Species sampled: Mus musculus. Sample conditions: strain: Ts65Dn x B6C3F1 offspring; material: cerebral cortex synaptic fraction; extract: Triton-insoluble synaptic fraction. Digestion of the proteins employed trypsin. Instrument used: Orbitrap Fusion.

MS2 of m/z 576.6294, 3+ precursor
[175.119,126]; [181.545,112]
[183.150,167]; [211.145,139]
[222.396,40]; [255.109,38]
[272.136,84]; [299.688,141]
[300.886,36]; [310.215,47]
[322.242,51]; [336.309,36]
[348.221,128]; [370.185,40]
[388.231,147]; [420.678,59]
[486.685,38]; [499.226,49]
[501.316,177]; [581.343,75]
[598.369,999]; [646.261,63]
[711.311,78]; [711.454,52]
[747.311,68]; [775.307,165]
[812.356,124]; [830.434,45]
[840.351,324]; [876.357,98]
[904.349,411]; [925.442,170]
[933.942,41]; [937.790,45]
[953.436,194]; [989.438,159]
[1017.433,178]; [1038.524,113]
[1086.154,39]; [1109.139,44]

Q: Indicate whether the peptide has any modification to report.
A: Yes; acetylation on the N-terminus and oxidation on M5.

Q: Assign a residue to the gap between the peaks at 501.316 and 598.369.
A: The distance between the peaks is 97.053, which fits the residue mass of proline (P), 97.053.

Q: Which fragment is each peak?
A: 175.119 (y1 +R), 388.231 (y3 +VN), 501.316 (y4 +L), 598.369 (y5 +P), 299.688 (y5++), 711.454 (y6 +I), 370.185 (b3 +(ac)-GNR), 499.226 (b4 +E), 646.261 (b5 +M(ox)), 775.307 (b6 +E), 904.349 (b7 +E), 1017.433 (b8 +L), 272.136 (y2-NH3), 581.343 (y5-NH3), 711.311 (b6-CH4SO), 840.351 (b7-CH4SO), 953.436 (b8-CH4SO), 747.311 (a6), 876.357 (a7), 989.438 (a8), 183.150 (int. IP-CO), 211.145 (int. IP), 310.215 (int. PLV)

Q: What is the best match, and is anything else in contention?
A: (ac)-GNREM(ox)EELIPLVNR
P(correct): 99%

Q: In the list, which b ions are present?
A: b3, b4, b5, b6, b7 and b8.